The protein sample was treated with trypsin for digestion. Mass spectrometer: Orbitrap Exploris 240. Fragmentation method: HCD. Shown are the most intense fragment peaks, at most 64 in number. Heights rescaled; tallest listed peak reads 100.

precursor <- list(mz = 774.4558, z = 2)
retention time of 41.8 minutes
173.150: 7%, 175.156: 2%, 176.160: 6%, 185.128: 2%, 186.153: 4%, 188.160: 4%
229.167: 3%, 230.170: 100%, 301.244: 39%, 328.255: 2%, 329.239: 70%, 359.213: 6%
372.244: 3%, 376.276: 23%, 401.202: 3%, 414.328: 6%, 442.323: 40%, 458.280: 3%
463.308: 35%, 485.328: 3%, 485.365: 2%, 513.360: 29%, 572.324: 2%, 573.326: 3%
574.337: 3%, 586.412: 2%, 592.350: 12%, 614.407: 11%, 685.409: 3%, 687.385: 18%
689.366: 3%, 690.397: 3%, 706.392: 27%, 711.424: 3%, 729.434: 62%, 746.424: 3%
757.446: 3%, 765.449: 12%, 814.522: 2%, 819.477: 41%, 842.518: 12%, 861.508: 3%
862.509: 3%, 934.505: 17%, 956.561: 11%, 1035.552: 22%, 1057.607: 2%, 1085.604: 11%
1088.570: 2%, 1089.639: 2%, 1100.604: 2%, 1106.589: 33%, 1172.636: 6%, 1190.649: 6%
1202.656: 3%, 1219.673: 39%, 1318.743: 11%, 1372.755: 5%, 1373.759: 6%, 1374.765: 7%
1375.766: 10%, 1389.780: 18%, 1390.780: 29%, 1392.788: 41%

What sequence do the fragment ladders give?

Precursor neutral mass is 1546.897 Da (m/z 774.4558, charge state 2+).

y series, C-terminal end first, starting from the mass of water plus a proton (19.018):
y1 376.276: +357.258 = K(+229.16)
y2 463.308: +87.032 = S
y3 592.350: +129.042 = E
y4 706.392: +114.042 = N
y5 819.477: +113.085 = L/I
y6 934.505: +115.028 = D
y7 1035.552: +101.047 = T
y8 1106.589: +71.037 = A
y9 1219.673: +113.084 = L/I
From the end of the y ladder to the whole peptide (MH+): 328.23 = V with the terminal +229.16

b-ion series, N-terminus onward, starting at 1.007 (a proton):
b1 329.239: +328.232 = V with the terminal +229.16
b2 442.323: +113.084 = L/I
b3 513.360: +71.037 = A
b4 614.407: +101.047 = T
b5 729.434: +115.027 = D
b6 842.518: +113.084 = L/I
b7 956.561: +114.043 = N
b8 1085.604: +129.043 = E
b9 1172.636: +87.032 = S
Last b ion to whole peptide (MH+, less water): 357.26 = K(+229.16)

The matched peptide is [TMT6plex]-VIATDINESK[TMT6plex], calculated mass 1546.897 Da. Note that the steps do not separate L from I.

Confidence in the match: 0.99
Explained peaks:
185.13	internal IA
230.17	whole tag
301.24	a_1
329.24	b_1
376.28	y_1
401.20	internal IATD
414.33	a_2
442.32	b_2
463.31	y_2
485.37	a_3
513.36	b_3
574.34	y_3-H2O
586.41	a_4
592.35	y_3
614.41	b_4
689.37	y_4-NH3
706.39	y_4
711.42	b_5-H2O
729.43	b_5
765.45	p-H2O++
814.52	a_6
819.48	y_5
842.52	b_6
934.51	y_6
956.56	b_7
1035.55	y_7
1057.61	a_8
1085.60	b_8
1088.57	y_8-H2O
1106.59	y_8
1172.64	b_9
1202.66	y_9-NH3
1219.67	y_9